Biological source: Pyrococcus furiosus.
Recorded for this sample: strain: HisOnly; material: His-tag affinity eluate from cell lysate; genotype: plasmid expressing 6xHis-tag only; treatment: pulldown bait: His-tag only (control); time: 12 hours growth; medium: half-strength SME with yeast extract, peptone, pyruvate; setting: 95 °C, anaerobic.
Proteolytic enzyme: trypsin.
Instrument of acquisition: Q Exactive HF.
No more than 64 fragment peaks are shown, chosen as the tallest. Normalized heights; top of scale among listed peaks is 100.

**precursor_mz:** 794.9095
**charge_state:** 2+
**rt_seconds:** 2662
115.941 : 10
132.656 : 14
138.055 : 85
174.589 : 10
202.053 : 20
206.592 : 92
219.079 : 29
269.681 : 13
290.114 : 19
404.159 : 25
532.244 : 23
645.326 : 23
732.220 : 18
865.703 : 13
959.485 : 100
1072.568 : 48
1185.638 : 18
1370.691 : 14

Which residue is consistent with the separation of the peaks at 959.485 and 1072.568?
That is a gap of 113.083, so it matches leucine or isoleucine (L/I) (residue mass 113.084).

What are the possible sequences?
AM[+15.9949]ANLLSNILNENR
Assignment confidence: 0.99

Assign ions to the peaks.
959.485: y_8
1072.568: y_9
219.079: b_2
404.159: b_4
532.244: y_4
645.326: y_5
290.114: b_3